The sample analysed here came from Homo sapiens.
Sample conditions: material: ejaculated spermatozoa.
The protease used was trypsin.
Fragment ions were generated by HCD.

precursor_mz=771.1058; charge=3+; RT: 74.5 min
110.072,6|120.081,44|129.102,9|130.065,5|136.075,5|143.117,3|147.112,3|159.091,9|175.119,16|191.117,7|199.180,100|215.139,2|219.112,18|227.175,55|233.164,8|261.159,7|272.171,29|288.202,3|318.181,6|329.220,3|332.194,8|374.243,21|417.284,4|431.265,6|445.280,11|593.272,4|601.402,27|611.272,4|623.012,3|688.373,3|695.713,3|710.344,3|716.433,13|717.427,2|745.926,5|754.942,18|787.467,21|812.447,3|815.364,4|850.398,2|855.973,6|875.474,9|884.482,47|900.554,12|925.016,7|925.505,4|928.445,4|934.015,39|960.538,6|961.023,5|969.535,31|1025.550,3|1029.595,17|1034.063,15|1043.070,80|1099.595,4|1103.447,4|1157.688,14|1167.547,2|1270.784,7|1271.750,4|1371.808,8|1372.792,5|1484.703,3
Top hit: IIFAVGSDHTLKEIADSLILR (confidence 99%)
Chemical formula: C105H175N27O31
Precursor error: +0.4 ppm
Share of listed intensity explained: 83%
Bond coverage: 15 of 20
Protein match: Cilia- and flagella-associated protein 57 (CFAP57, Q96MR6)
Location: 568-588
Organism: Homo sapiens
Observed mass: 2310.296 Da
Order taken from the database: G6-S7, T10-L11, S17-I19
Peaks accounted for: 110.072 (H immonium) | 120.081 (F immonium) | 175.119 (y1) | 191.117 (internal FA-CO) | 199.180 (a2) | 215.139 (internal TL) | 219.112 (internal FA) | 227.175 (b2) | 233.164 (internal IF-CO) | 261.159 (internal IF) | 288.202 (y2) | 318.181 (internal FAV) | 332.194 (internal IFA) | 374.243 (b3) | 417.284 (a4) | 431.265 (internal IFAV) | 445.280 (b4) | 601.402 (y5) | 695.713 (y19^3+) | 716.433 (y6) | 754.942 (y13^2+) | 787.467 (y7) | 812.447 (y14^2+) | 875.474 (y16-H2O^2+) | 884.482 (y16^2+) | 900.554 (y8) | 925.016 (y17-H2O^2+) | 925.505 (y17-NH3^2+) | 934.015 (y17^2+) | 960.538 (y18-H2O^2+) | 961.023 (y18-NH3^2+) | 969.535 (y18^2+) | 1029.595 (y9) | 1034.063 (y19-H2O^2+) | 1043.070 (y19^2+) | 1157.688 (y10) | 1371.808 (y12)